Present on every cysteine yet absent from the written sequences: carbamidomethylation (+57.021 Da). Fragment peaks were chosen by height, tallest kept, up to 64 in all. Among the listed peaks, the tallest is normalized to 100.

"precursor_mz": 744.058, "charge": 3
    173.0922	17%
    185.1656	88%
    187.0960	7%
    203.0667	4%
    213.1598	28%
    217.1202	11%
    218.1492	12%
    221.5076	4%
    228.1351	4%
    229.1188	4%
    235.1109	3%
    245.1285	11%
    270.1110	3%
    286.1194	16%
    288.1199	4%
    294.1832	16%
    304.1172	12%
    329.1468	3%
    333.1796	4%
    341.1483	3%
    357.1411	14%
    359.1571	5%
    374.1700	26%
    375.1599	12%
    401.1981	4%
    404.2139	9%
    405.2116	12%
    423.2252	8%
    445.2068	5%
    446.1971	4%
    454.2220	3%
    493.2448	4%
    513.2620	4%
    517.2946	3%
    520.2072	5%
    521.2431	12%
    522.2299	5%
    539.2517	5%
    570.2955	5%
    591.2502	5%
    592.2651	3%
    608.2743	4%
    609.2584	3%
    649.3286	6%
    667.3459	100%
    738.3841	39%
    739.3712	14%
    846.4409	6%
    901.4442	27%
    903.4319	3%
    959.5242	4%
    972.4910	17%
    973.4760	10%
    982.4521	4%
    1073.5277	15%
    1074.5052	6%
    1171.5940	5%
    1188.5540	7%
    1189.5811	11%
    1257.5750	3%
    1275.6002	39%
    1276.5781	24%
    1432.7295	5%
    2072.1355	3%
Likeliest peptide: TAIDALNVDKTELNNTIADAK, probable
Molecular formula: C94H160N26O36 | Monoisotopic mass: 2229.1489 Da | Explained intensity: 14% | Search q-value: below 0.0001 | Source protein: Zinc metalloprotease ZmpB (zmpB, Q9L7Q2) | Taxon: Streptococcus pneumoniae
Peaks accounted for:
173.0922	b2+
218.1492	y2+
333.1796	y3+
401.1981	b4+
404.2139	y4+
454.2220	b5-H2O+
517.2946	y5+
738.3841	precursor-NH3+++
846.4409	y8+
959.5242	y9+
1171.5940	y11-H2O+
1432.7295	y13+
Probable second peptide in the scan: IVSDTAYAPFEFK (2+, m/z 744.37): b2+ 213.1598, y2+ 294.1832, y3+ 423.2252, y4+ 570.2955, y5+ 667.3459, y7+ 901.4442, y9+ 1073.5277, y10+ 1188.5540

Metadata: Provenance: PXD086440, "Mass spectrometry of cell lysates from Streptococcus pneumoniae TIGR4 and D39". Species listed for the study: Streptococcus pneumoniae TIGR4 and Streptococcus pneumoniae D39. The protease used was trypsin. Acquired on Q Exactive HF.